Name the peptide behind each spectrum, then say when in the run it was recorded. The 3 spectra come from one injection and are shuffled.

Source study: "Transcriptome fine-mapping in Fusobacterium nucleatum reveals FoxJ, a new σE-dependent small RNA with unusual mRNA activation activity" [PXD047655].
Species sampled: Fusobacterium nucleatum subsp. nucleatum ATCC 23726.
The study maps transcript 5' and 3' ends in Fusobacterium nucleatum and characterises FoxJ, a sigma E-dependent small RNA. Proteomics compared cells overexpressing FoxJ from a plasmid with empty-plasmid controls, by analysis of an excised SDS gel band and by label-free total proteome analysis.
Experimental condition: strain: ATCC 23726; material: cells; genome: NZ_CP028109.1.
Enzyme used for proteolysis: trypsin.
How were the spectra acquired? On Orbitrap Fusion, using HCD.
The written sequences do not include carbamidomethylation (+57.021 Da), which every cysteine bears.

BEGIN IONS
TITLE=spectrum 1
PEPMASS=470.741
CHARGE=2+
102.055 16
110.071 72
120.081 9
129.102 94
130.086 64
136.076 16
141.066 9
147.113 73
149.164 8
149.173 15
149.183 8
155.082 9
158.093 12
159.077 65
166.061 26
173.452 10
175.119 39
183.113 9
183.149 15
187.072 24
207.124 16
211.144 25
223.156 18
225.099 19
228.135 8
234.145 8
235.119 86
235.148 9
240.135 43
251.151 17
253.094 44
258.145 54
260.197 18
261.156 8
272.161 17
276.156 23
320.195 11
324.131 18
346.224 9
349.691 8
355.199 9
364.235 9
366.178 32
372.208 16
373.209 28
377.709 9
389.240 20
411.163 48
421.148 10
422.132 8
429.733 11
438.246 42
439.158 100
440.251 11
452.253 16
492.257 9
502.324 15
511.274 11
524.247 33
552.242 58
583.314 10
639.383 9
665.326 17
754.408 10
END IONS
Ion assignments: {"102.055": "Imm-E", "110.071": "Imm-H", "129.102": "y1-H2O+", "130.086": "y1-NH3+", "147.113": "y1+", "159.077": "a2+", "187.072": "b2+", "223.156": "internal-HI-CO", "225.099": "internal-DH-CO", "251.151": "internal-HI", "253.094": "internal-DH", "258.145": "y2-H2O+", "276.156": "y2+", "320.195": "y5++", "324.131": "internal-ADH", "364.235": "internal-HII", "366.178": "internal-DHI", "377.709": "y6++", "389.240": "y3+", "411.163": "a4+", "421.148": "b4-H2O+", "422.132": "b4-NH3+", "439.158": "b4+", "502.324": "y4+", "524.247": "a5+", "552.242": "b5+", "639.383": "y5+", "665.326": "b6+", "754.408": "y6+"}
Sequence: N(deam)ADHIIEK 0.98
Retention time: 34.2 min

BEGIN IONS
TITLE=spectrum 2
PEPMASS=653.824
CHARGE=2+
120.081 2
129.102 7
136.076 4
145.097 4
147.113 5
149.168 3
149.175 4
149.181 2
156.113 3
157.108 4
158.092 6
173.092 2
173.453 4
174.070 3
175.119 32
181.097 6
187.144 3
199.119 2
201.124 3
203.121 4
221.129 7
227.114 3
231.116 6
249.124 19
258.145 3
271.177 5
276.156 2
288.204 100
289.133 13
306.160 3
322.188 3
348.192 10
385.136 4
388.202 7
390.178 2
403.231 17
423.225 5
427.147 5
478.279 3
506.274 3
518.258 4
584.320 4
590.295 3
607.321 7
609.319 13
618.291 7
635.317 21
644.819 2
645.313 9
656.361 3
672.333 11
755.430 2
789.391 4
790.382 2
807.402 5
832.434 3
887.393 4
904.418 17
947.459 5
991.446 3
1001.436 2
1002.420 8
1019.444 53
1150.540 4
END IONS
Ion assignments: {"136.076": "Imm-Y", "157.108": "y1-H2O+", "158.092": "y1-NH3+", "175.119": "y1+", "227.114": "b2-NH3+", "271.177": "y2-NH3+", "288.204": "y2+", "385.136": "internal-PGN(deam)D", "390.178": "b3-NH3+", "403.231": "y3+", "478.279": "a4+", "506.274": "b4+", "518.258": "y4+", "607.321": "a5+", "618.291": "b5-NH3+", "635.317": "b5+", "644.819": "p-H2O++", "645.313": "p-NH3++", "672.333": "y6+", "789.391": "b7+", "887.393": "b8-NH3+", "904.418": "b8+", "991.446": "a9+", "1001.436": "b9-H2O+", "1002.420": "b9-NH3+", "1019.444": "b9+", "1150.540": "y10+"}
Sequence: RSYVEPGN(deam)DLR 0.99
Retention time: 46.5 min

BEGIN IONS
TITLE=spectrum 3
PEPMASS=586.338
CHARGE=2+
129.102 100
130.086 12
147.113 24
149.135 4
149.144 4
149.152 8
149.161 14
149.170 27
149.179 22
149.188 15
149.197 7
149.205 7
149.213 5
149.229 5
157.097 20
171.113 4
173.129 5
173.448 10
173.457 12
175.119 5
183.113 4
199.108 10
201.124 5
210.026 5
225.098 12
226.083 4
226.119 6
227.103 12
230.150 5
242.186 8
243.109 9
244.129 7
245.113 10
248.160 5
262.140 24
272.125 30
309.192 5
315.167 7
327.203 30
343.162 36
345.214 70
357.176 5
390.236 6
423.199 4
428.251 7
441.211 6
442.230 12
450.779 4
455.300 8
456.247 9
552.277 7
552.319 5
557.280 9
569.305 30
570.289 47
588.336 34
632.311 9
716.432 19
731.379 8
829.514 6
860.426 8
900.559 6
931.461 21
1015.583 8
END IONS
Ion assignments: {"129.102": "a2+", "130.086": "y1-NH3+", "147.113": "y1+", "157.097": "b2+", "244.129": "a3+", "245.113": "y2-NH3+", "262.140": "y2+", "272.125": "b3+", "309.192": "internal-KPT-H2O", "315.167": "a4+", "327.203": "internal-KPT", "343.162": "b4+", "390.236": "y3+", "428.251": "a5+", "442.230": "internal-PTKN(deam)", "450.779": "y8++", "455.300": "internal-KPTK", "456.247": "b5+", "588.336": "y5+", "716.432": "y6+", "829.514": "y7+", "900.559": "y8+", "1015.583": "y9+"}
Sequence: GVDAIKPTKN(deam)K 0.99
Retention time: 28.9 min